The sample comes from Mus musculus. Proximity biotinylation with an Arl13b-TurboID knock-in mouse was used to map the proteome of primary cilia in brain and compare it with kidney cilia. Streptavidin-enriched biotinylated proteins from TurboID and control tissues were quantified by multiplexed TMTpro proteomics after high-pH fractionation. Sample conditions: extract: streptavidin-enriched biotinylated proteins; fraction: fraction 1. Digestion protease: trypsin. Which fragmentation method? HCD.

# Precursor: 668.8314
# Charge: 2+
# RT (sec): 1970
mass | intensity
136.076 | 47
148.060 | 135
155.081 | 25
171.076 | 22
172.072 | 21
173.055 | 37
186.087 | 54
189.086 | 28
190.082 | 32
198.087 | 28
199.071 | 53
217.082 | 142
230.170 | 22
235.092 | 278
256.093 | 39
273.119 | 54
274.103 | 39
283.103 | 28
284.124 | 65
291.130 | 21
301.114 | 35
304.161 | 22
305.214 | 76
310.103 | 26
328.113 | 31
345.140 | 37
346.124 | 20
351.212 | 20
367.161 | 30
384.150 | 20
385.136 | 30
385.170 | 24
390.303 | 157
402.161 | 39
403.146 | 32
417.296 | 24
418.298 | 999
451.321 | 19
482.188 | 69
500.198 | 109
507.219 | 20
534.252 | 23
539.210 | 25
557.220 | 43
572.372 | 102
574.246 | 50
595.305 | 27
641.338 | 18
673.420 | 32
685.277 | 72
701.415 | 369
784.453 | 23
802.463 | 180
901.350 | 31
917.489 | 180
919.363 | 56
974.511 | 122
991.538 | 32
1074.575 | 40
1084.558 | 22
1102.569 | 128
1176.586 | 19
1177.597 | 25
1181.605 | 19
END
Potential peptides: {"[TMTpro]-LPGETDGQSE": 0.99}
Modified residues: a TMTpro tag on the N-terminus | Chemical formula: C49[13C]7H90N12[15N]2O23 | Precursor error: +0.3 ppm | Cleavages seen: 8 of 9 | Protein: Lysophospholipase-like protein 1 (Lyplal1, Q3UFF7) | Organism: Mus musculus | Measured neutral mass: 1335.648 Da | Order not shown by the fragments: P2-G3
Peak identities: [(148.060, "y1"), (155.081, "PG internal"), (173.055, "DG internal"), (186.087, "GQ internal"), (217.082, "y2-18"), (235.092, "y2"), (256.093, "TDG-18 internal"), (273.119, "GQS internal"), (274.103, "TDG internal"), (284.124, "PGE internal"), (301.114, "DGQ internal"), (305.214, "tag ion"), (345.140, "y3-18"), (346.124, "y3-17"), (385.170, "PGET internal"), (390.303, "a1"), (402.161, "y4-18"), (403.146, "y4-17"), (418.298, "b1"), (500.198, "PGETD internal"), (557.220, "PGETDG internal"), (572.372, "b3"), (673.420, "a4"), (701.415, "b4"), (784.453, "b5-18"), (802.463, "b5"), (901.350, "y9-18"), (917.489, "b6"), (919.363, "y9"), (974.511, "b7"), (1074.575, "a8"), (1084.558, "b8-18"), (1102.569, "b8")]